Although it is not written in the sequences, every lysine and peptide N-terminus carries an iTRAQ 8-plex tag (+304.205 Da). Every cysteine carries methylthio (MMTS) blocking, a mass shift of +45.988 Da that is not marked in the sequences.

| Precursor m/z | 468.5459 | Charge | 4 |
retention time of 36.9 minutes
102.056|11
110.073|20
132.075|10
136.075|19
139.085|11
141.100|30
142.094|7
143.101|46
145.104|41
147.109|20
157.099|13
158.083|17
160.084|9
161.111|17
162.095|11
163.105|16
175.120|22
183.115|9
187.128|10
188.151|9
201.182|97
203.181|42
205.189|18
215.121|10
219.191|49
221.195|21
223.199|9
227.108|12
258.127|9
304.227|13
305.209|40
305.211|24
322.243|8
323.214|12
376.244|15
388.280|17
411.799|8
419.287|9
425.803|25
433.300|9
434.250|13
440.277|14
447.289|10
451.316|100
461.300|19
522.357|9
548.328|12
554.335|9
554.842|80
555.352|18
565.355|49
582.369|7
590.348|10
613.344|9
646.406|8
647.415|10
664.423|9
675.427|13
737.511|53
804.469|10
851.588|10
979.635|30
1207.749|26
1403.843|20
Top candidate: KLEEVVNK (99%)
PTMs: only the fixed ones | Formula: C63[13C]21H147N20[15N]3O23 | Calculated monoisotopic mass: 1870.1656 Da | Mass error: -5.9 ppm | Cleavages seen: 7 of 7 | From protein: Zinc finger CCCH domain-containing protein 15 (ZC3H15, Q8WU90) | Location: 157-164 | Measured neutral mass: 1870.154 Da | Residues the ladder does not order: none
Fragment ions: 451.316 = y1, 565.355 = y2, 664.423 = y3, 737.511 = b1, 425.803 = b2(2+), 979.635 = b3, 554.842 = b4(2+), 1207.749 = b5, 548.328 = y2-NH3, 1403.843 = b7-NH3, 102.056 = imm. E, 305.211 = tag ion

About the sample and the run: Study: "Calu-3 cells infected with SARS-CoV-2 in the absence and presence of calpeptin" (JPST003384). The sample material stems from Homo sapiens. Sample conditions: strain: Calu-3; material: cells. Digested with trypsin. Instrument | TripleTOF 5600.